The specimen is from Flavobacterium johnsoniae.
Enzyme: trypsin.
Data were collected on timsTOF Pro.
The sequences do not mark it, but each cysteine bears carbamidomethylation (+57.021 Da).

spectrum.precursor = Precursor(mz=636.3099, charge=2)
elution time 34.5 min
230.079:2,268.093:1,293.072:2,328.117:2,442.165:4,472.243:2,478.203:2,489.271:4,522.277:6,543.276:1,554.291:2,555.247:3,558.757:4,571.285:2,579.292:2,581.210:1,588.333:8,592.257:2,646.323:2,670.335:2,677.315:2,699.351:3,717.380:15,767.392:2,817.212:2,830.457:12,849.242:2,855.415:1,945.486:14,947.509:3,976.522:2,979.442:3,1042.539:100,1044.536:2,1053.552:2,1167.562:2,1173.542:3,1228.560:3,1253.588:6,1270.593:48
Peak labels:
ion	m/z
y4	489.271
y5 +V	588.333
y6 +E	717.380
y7 +I	830.457
y8 +D	945.486
y9 +P	1042.539
y10(2+) +D	579.292
b2 +ND	230.079
b4 +PD	442.165
b5 +I	555.247
y4-NH3	472.243
b9-NH3	979.442
DPD internal	328.117
Assignment: NDPDIEVNVEK 0.99
Elemental formula: C53H86N14O22
Calculated mass: 1270.6041 Da
Share of listed intensity explained: 61%
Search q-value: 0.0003
Observed mass: 1270.605 Da
Peptide ends: one end was not made by the enzyme